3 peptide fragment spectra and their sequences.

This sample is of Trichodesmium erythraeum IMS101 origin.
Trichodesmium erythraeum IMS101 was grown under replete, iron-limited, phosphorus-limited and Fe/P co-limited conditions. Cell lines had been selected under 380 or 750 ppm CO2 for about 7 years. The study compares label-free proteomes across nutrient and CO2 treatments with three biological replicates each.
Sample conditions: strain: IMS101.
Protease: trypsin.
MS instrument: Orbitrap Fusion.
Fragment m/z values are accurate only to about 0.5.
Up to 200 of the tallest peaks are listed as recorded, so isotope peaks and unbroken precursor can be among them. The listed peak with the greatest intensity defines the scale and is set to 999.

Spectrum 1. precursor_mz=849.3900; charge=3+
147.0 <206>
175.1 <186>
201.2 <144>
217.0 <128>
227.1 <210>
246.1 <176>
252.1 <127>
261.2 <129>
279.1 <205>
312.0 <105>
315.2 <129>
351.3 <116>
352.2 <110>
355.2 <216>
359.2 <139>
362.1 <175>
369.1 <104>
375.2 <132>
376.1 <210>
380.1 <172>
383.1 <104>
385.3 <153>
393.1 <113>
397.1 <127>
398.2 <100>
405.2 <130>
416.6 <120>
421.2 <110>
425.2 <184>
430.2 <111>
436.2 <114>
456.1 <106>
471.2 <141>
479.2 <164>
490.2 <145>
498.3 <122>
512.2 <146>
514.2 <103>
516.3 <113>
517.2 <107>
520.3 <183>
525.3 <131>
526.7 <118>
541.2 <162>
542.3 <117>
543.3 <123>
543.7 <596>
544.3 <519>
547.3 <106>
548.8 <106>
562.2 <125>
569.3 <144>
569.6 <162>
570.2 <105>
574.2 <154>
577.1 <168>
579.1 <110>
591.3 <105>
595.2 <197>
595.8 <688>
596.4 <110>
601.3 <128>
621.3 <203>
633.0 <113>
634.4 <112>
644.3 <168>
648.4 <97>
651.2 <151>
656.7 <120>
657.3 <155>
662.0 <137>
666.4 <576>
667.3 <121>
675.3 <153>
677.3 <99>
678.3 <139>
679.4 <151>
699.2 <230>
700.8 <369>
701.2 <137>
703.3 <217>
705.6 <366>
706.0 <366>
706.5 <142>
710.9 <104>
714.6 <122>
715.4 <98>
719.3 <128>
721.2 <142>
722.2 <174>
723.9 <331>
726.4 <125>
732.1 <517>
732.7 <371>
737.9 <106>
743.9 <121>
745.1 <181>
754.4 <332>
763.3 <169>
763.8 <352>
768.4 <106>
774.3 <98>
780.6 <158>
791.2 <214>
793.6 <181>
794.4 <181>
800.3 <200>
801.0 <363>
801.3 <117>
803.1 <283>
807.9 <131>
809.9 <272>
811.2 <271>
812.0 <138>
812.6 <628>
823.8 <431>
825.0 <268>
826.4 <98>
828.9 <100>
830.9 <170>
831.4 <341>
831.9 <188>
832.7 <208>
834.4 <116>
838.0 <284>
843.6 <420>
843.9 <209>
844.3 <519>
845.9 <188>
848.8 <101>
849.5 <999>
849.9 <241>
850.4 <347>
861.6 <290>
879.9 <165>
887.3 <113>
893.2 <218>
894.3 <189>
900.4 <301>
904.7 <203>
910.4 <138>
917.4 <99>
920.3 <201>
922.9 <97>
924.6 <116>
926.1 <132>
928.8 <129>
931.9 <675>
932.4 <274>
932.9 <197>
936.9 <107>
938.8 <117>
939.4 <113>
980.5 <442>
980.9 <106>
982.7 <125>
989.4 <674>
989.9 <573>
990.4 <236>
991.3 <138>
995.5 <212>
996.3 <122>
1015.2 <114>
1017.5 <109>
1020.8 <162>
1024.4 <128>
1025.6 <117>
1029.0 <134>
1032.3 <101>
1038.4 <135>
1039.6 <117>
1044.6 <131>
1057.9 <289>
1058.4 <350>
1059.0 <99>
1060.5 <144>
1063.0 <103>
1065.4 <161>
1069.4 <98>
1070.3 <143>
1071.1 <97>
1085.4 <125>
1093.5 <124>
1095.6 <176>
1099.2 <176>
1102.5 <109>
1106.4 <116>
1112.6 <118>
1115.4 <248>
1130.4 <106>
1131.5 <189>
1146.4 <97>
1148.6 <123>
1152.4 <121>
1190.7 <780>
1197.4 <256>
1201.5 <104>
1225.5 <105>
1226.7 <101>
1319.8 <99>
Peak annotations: 175.1 -> y1 +R, 246.1 -> y2 +A, 359.2 -> y3 +L, 543.3 -> y5 +AI, 1201.5 -> y10, 700.8 -> y12++ +AQ, 831.4 -> y14++ +FI, 931.9 -> y16++ +SD, 989.4 -> y17++ +D, 1058.4 -> y18++ +H, 706.0 -> y18+++, 1115.4 -> y19++ +N, 811.2 -> y21+++ +AM, 569.3 -> b5, 1146.4 -> b10, 843.6 -> precursor-H2O+++
Match: DAMNHDSDFIAQDEREEAILAR (prob. 0.99)
Chemical formula: C105H164N32O40S | Share of listed intensity explained: 12% | Species: Trichodesmium erythraeum

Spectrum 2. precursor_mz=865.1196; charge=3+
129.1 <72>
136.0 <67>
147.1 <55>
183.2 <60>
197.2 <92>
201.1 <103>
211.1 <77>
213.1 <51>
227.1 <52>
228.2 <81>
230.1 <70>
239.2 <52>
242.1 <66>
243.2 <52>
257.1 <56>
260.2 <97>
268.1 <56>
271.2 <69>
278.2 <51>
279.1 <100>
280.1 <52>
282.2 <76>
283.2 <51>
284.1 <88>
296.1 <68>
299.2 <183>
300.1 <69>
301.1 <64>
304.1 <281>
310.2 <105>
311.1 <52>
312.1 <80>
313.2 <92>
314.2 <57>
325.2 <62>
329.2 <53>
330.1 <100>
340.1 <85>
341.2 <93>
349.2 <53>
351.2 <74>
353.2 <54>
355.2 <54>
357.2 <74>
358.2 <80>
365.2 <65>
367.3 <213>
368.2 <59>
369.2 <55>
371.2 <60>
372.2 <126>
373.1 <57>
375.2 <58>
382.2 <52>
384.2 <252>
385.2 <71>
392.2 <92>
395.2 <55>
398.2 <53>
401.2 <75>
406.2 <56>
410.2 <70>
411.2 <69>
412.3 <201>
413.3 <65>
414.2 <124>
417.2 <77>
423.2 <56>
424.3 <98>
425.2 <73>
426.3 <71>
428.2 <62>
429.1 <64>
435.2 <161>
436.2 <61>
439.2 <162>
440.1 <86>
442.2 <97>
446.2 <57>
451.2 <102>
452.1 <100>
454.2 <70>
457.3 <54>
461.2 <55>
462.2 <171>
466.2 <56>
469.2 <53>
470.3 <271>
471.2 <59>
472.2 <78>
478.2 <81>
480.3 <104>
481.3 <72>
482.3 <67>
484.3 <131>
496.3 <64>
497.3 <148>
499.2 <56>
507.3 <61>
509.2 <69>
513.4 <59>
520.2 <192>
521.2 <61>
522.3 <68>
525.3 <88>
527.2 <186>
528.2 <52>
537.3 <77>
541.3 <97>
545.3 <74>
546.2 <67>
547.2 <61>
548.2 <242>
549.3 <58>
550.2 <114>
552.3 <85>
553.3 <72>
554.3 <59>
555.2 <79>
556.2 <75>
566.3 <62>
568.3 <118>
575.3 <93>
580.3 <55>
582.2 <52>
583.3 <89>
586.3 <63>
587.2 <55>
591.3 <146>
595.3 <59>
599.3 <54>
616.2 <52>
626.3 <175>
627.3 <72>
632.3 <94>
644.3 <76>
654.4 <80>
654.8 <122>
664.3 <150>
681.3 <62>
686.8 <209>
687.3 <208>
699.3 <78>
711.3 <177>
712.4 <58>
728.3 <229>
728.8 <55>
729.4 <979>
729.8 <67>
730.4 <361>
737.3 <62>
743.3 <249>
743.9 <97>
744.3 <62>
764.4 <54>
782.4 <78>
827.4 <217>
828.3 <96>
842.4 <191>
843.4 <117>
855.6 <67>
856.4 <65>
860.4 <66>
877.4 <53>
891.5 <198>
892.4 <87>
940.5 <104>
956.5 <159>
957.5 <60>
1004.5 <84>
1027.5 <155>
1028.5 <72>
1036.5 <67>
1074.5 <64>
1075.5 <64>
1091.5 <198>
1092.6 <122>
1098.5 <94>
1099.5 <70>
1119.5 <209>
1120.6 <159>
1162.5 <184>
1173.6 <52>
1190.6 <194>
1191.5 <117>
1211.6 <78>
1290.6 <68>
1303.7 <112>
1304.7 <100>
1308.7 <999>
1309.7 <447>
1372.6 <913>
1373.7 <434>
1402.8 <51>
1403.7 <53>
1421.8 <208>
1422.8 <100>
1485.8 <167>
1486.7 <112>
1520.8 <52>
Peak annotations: 147.1 -> y1 +K, 260.2 -> y2 +L, 375.2 -> y3 +D, 462.2 -> y4 +S, 575.3 -> y5 +I, 632.3 -> y6 +G, 729.4 -> y7 +P, 842.4 -> y8 +L, 956.5 -> y9 +N, 1119.5 -> y10 +Y, 1190.6 -> y11 +A, 1303.7 -> y12 +L, 1402.8 -> y13 +V, 304.1 -> b3 +GVM(ox), 435.2 -> b4 +M, 548.2 -> b5 +L, 877.4 -> b8 +PMT, 1290.6 -> b13, 1403.7 -> b14 +L, 242.1 -> y2-H2O, 357.2 -> y3-H2O, 358.2 -> y3-NH3, 711.3 -> y7-H2O, 520.2 -> a5, 136.0 -> immonium Y, 436.2 -> b4 iso1, 549.3 -> b5 iso1, 843.4 -> y8 iso1, 957.5 -> y9 iso1, 1120.6 -> y10 iso1, 1304.7 -> y12 iso1
Match: GVM(ox)MLPMTAGSVVLAYNLPGISDLK (prob. 0.90); else GVMM(ox)LPMTAGSVVLAYNLPGISDLK (prob. 0.10)
The doubt is over which residue is modified.
Chemical formula: C115H193N27O34S3 | Share of listed intensity explained: 20% | Species: Trichodesmium erythraeum

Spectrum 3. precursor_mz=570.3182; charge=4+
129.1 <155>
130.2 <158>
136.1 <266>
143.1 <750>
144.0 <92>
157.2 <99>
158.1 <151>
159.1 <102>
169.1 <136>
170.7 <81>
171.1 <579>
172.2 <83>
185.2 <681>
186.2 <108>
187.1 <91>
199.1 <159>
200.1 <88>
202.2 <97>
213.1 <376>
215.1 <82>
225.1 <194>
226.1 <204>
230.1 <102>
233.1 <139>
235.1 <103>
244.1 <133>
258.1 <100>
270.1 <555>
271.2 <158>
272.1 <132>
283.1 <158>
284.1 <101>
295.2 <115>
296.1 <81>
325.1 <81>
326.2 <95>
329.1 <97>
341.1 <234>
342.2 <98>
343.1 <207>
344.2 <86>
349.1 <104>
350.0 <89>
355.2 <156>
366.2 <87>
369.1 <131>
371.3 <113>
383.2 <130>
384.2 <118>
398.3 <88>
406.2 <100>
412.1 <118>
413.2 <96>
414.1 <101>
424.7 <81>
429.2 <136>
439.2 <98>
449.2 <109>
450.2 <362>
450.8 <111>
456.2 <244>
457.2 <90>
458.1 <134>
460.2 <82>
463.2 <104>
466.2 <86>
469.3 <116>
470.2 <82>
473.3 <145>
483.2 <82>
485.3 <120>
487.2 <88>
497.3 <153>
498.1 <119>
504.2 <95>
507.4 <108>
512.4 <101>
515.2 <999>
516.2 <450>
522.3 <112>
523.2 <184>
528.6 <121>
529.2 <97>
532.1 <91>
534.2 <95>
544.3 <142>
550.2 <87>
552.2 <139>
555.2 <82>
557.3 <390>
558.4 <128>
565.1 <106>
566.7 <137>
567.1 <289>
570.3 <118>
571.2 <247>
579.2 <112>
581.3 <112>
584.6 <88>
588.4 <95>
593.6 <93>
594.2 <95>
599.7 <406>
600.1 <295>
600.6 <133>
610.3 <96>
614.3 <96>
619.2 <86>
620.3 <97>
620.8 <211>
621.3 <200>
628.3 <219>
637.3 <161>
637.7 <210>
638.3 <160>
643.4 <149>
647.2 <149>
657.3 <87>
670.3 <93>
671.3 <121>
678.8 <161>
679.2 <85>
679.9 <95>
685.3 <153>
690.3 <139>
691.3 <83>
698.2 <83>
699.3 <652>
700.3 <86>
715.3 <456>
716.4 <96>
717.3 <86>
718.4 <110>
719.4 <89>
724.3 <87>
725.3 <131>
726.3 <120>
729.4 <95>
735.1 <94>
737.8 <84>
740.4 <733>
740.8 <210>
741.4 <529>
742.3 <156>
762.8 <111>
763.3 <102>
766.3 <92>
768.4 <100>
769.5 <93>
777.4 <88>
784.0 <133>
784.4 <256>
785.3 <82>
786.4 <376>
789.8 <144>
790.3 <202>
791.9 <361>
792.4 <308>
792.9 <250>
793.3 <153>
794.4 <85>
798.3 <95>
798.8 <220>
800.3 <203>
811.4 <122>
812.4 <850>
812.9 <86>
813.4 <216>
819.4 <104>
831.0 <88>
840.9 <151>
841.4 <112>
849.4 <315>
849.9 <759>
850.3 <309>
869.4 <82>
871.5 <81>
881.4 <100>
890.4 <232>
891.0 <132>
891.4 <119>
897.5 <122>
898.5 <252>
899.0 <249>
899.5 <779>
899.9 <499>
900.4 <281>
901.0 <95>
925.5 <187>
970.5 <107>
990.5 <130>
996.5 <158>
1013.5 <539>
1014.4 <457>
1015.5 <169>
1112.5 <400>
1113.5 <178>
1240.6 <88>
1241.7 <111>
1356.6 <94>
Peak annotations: 515.2 -> y4, 740.4 -> y6 +PK, 811.4 -> y7 +A, 898.5 -> y8 +S, 1013.5 -> y9 +D, 1112.5 -> y10 +V, 1240.6 -> y11 +K, 620.8 -> y11++, 791.9 -> y14++ +NLD, 849.9 -> y15++ +D, 899.5 -> y16++ +V, 599.7 -> y16+++, 171.1 -> b2 +GL, 270.1 -> b3 +V, 369.1 -> b4 +V, 581.3 -> b6 +IV, 143.1 -> a2, 159.1 -> immonium W, 516.2 -> y4 iso1, 1113.5 -> y10 iso1
Match: GLVVIVDNLDKVDSAPKPWGR (prob. 0.99)
Chemical formula: C103H168N28O30 | Share of listed intensity explained: 24% | Species: Trichodesmium erythraeum